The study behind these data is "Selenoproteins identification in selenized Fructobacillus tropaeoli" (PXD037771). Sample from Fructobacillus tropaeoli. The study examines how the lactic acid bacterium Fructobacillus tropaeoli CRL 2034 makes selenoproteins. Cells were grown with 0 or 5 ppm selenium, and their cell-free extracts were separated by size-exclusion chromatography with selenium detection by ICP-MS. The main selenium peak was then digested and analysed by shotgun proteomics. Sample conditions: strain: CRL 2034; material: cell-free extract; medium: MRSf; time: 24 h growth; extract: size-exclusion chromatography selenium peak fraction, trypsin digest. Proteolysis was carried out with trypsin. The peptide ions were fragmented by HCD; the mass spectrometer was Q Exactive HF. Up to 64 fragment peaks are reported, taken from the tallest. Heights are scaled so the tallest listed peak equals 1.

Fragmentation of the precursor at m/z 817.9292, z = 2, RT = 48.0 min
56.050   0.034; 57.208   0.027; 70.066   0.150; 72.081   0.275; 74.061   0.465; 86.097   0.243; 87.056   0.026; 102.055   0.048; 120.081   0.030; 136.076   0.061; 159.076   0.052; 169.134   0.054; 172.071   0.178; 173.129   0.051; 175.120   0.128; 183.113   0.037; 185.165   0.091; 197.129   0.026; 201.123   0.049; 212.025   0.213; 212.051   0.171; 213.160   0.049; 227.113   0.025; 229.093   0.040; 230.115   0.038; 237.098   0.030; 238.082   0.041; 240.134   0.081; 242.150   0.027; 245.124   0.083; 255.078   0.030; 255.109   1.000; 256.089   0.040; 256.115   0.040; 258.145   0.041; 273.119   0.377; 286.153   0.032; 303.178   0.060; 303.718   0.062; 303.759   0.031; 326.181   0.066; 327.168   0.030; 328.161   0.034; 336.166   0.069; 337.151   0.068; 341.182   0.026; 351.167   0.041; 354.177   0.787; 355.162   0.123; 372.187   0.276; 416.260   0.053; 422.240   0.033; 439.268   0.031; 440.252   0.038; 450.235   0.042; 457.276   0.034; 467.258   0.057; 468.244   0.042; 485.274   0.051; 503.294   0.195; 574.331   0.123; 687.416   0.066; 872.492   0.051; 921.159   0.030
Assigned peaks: {"b3-H2O": 255.109, "b4-H2O": 354.177, "T immonium": 74.061, "b3": 273.119, "b4": 372.187, "V immonium": 72.081, "L/I immonium": 86.097, "y4": 503.294, "b2": 172.071, "y1": 175.120, "b4-NH3": 355.162, "y5": 574.331, "internal VI-CO": 185.165, "a3": 245.124, "internal GTV-H2O": 240.134, "y6": 687.416, "Y immonium": 136.076, "y2": 303.178, "b5-H2O": 467.258, "y3": 416.260, "internal GT": 159.076, "b5": 485.274, "y8": 872.492, "internal TV-CO": 173.129, "internal VI": 213.160, "internal TV": 201.123, "b5-NH3": 468.244, "internal GTV": 258.145, "b3-NH3": 256.089, "internal TV-H2O": 183.113, "a5": 457.276, "y2-NH3": 286.153, "internal QL": 242.150, "a1": 87.056}
Rank 1: NGTVIYDGQLASLQR - 0.99
Calculated mass: 1633.8424 Da
Precursor mass error: +0.9 ppm
Cleavages seen: 11 of 14
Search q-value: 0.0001
Species: Fructobacillus tropaeoli
Order not fixed by the main ion series: N1-G2, Y6-D7, G8-Q9